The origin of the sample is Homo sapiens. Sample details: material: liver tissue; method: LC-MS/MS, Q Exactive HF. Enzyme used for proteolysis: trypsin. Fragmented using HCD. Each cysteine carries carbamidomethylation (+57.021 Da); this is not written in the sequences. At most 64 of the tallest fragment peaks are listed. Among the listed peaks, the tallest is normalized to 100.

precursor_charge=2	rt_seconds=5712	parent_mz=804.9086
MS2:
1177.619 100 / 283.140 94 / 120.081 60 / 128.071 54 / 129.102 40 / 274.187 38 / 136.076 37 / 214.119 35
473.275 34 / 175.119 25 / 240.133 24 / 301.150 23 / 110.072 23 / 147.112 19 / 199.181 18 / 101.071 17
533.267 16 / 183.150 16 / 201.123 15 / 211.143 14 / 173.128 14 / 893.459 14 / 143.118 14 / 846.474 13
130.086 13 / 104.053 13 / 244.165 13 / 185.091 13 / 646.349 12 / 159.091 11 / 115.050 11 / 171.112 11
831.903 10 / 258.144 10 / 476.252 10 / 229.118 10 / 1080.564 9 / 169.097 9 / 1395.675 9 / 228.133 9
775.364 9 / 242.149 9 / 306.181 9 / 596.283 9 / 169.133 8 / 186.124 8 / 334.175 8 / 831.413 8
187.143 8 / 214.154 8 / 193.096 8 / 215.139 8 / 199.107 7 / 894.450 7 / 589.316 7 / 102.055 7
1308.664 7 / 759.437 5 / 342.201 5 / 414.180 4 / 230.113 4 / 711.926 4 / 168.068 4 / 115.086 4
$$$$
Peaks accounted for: 175.119 [y1 +R]; 274.187 [y2 +V]; 476.252 [y4 +SD]; 533.267 [y5 +G]; 646.349 [y6 +L]; 759.437 [y7 +I]; 846.474 [y8 +S]; 1080.564 [y10 +SF]; 1177.619 [y11 +P]; 589.316 [y11^2]; 1308.664 [y12 +M]; 1395.675 [y13 +S]; 115.050 [b1 +[+43.0058]-A]; 214.119 [b2 +V]; 301.150 [b3 +S]; 283.140 [b3-H2O]; 414.180 [b4-H2O]; 186.124 [a2]; 143.118 [internal LG-CO]; 171.112 [internal LG]; 173.128 [internal SI-CO]; 185.091 [internal PS]; 201.123 [internal SI]; 240.133 [internal LGS-H2O]; 258.144 [internal LGS]; 104.053 [immonium M]; 120.081 [immonium F]
Interpretation: [+43.0058]-AVSMPSFSILGSDVR - 99%
Mods: carbamylation on the N-terminus
Elemental formula: C69H113N19O23S
Monoisotopic mass: 1607.7977 Da
Matched intensity: 55%
Bond coverage: 12 of 14
Protein: Apolipoprotein B-100 (APOB, P04114)
Residues: 3277-3291
Observed mass: 1607.803 Da
Residues the ladder does not order: S6-F7, S12-D13